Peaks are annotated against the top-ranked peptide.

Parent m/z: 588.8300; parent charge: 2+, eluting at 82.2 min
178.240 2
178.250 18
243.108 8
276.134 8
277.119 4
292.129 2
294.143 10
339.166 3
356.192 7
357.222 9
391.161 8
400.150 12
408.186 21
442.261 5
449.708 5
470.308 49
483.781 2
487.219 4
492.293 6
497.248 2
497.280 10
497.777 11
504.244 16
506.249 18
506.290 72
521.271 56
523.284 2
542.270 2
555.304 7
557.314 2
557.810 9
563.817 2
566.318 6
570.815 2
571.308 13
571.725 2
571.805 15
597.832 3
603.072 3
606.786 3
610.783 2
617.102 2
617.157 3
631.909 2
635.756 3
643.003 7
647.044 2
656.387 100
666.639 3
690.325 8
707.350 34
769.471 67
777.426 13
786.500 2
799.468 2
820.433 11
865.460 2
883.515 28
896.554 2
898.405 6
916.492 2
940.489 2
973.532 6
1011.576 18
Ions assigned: 243.108 internal NQ; 276.134 y2-18; 277.119 y2-17; 294.143 y2; 356.192 internal LNQ; 357.222 b3; 391.161 y3-17; 408.186 y3; 442.261 b7^2; 470.308 b4; 497.280 b8-18^2; 497.777 b8-17^2; 504.244 y4-17; 506.290 b8^2; 521.271 y4; 542.270 internal WLNQ; 656.387 b5; 690.325 y5-17; 707.350 y5; 769.471 b6; 820.433 y6; 883.515 b7; 916.492 y7-17; 1011.576 b8
Ranked matches:
  RSILWLNQF, probability 99%
Mods: none; Chemical formula: C56H85N15O13; Error: +0.3 ppm; Bonds covered: 6 of 8; Neutral mass: 1175.645 Da

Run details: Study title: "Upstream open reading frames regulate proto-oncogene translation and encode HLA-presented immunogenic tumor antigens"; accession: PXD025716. Organism of origin: Homo sapiens. Experimental condition: material: CD34-enriched hematopoietic progenitor cells from mobilized blood; clinical group: benign (no hematological malignancy); extract: HLA class I peptides (W6/32 immunoaffinity); method: nano-LC-MS/MS, Orbitrap Fusion Lumos, CID, positive. Sample preparation did not include digestion with a protease. Fragmentation was done with CID.